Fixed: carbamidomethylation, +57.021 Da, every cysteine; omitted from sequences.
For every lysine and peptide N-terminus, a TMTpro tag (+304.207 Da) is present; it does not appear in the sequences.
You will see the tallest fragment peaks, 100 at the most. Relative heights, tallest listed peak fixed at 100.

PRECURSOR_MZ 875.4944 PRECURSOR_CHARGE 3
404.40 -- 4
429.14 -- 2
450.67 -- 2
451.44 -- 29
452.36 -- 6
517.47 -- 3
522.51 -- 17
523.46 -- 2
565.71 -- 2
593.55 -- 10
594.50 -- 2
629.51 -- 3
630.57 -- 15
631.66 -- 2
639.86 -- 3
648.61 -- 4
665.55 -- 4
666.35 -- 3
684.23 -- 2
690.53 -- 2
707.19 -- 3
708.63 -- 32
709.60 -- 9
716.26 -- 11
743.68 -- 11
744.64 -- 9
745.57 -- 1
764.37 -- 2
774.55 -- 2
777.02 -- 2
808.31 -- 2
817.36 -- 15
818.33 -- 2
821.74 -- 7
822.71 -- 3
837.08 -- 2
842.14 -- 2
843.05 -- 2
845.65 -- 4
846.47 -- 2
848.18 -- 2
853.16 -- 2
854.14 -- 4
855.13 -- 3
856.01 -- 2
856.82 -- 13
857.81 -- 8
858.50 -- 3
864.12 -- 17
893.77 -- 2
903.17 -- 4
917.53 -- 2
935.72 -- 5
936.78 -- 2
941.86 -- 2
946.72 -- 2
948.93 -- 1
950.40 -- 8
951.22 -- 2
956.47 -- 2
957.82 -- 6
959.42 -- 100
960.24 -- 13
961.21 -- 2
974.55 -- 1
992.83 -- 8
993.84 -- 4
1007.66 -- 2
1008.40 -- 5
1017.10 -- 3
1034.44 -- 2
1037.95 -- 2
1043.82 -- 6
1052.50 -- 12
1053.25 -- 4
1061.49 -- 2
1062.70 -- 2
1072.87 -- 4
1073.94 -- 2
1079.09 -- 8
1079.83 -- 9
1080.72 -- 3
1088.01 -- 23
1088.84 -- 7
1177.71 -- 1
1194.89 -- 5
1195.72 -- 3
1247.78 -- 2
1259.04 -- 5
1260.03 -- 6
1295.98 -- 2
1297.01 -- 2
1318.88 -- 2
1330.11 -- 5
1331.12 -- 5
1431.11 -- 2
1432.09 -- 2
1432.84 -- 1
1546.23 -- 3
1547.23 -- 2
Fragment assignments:
451.44 → y(1)
522.51 → y(2)
593.55 → y(3)
708.63 → y(4)
821.74 → y(5)
935.72 → y(6)
992.83 → y(7)
1079.83 → y(8)
1194.89 → y(9)
648.61 → y(10)++
684.23 → y(11)++
777.02 → y(13)++
404.40 → b(1)
517.47 → b(2)
630.57 → b(3)
743.68 → b(4)
856.82 → b(5)
957.82 → b(6)
1072.87 → b(7)
1259.04 → b(9)
665.55 → b(10)++
1431.11 → b(11)
716.26 → b(11)++
817.36 → b(13)++
845.65 → b(14)++
959.42 → b(16)++
1052.50 → b(18)++
1088.01 → b(19)++
690.53 → y(4)-H2O
452.36 → y(1) isotope
523.46 → y(2) isotope
594.50 → y(3) isotope
631.66 → b(3) isotope
709.60 → y(4) isotope
822.71 → y(5) isotope
857.81 → b(5) isotope
936.78 → y(6) isotope
993.84 → y(7) isotope
1073.94 → b(7) isotope
1080.72 → y(8) isotope
1195.72 → y(9) isotope
1432.09 → b(11) isotope
Proposed peptide: VLIIITDGEATDSGNIDAAK
Confidence: 99%
Not ruled out: none
Formula: C102[13C]14H196N24[15N]4O39 | Monoisotopic mass: 2623.4566 Da | Precursor error: +1.8 ppm | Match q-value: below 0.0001 | Organism: Homo sapiens | Precursor neutral mass: 2623.461 Da

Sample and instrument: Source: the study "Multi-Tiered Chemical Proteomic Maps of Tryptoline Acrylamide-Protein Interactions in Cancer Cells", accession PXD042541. Taxon: Homo sapiens. Experimental condition: strain: Ramos; material: cells. Peptides were generated by digestion with trypsin. The fragmentation method was CID. Low-resolution MS/MS; allow 0.5 m/z on fragment masses.